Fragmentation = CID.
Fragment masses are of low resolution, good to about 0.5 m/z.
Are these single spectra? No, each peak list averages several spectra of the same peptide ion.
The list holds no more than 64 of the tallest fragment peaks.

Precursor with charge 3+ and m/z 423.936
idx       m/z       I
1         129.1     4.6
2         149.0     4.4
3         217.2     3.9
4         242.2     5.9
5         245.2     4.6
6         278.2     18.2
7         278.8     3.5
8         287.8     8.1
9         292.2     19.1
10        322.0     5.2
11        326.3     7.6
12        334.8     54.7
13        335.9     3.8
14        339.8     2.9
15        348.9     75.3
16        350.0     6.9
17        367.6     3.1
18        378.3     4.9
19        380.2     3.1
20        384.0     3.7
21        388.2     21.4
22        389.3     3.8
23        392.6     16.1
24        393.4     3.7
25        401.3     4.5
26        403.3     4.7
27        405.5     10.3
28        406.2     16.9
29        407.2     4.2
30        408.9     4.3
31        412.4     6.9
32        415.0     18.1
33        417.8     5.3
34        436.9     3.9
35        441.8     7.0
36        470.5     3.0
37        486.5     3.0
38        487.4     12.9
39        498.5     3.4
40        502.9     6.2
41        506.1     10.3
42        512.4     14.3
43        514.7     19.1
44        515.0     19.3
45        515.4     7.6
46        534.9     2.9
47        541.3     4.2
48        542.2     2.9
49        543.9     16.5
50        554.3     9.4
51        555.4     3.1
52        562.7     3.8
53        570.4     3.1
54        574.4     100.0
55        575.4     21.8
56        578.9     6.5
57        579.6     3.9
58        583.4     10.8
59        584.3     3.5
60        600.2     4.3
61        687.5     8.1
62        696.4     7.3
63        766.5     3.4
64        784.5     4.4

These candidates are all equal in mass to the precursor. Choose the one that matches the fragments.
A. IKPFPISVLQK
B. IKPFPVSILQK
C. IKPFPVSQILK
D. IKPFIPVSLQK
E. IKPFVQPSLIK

Option: A; peptide: IKPFPISVLQK. b and y ions matched: 18 for A, 13 for B, 11 for C, 15 for D and 10 for E.

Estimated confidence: 99%
Ion assignments: 574.4 y5+; 348.9 b6++; 575.4 y5+ M+1; 388.2 y3+; 515.0 y9++; 292.2 b5++; 392.6 b7++ or y7++; 487.4 y4+; 583.4 b5+; 287.8 y5++; 687.5 y6+; 696.4 b6+; 441.8 b8++; 578.9 y10++; 242.2 b2+; 784.5 y7+; 389.3 y3+ M+1; 584.3 b5+ M+1; 498.5 b9++